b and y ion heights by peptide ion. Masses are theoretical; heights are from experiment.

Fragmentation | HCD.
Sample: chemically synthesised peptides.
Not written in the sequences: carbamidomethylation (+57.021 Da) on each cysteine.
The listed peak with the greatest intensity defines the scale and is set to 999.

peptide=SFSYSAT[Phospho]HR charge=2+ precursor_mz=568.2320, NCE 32
175.12 280 y1
235.11 999 b2
312.18 470 y2
322.14 470 b3
326.13 80 y5++
407.67 150 y6++
451.18 310 y7++
493.19 60 y3
524.72 70 y8++
564.23 100 y4
651.26 589 y5
814.32 330 y6
901.36 769 y7

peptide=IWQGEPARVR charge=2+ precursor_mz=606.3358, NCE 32
175.12 480 y1
274.19 70 y2
299.69 290 y5++
300.17 500 b2
392.72 60 y7++
428.23 110 b3
456.75 370 y8++
485.25 50 b4
549.79 999 y9++
598.38 509 y5
614.29 60 b5
727.42 30 y6
784.44 400 y7
912.50 430 y8
938.48 100 b8
1037.55 130 b9
1098.58 40 y9

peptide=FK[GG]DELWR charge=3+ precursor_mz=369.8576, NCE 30
175.12 340 y1
253.12 20 b3++
361.20 999 y2
390.21 30 b2
474.28 410 y3
505.24 50 b3
603.32 130 y4
634.28 40 b4
718.35 370 y5

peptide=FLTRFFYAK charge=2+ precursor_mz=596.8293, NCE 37
147.11 999 y1
218.15 593 y2
261.16 166 b2
381.21 125 y3
466.75 31 y7++
518.31 333 b4
523.30 42 y8++
528.28 73 y4
665.38 364 b5
675.35 42 y5
812.45 853 b6
831.45 73 y6
932.50 510 y7
975.51 687 b7
1045.58 208 y8
1046.55 375 b8

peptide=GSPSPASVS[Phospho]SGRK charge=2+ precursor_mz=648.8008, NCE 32
145.06 60 b2
147.11 50 y1
242.11 80 b3
329.15 220 b4
360.24 40 y3
400.69 30 y7++
426.20 20 b5
447.27 150 y4
484.73 999 y9++
497.24 80 b6
576.77 639 y11++
584.27 40 b7
614.27 150 y5
620.29 40 y12++
713.33 50 y6
800.37 180 y7
968.46 619 y9
1055.49 150 y10
1152.54 70 y11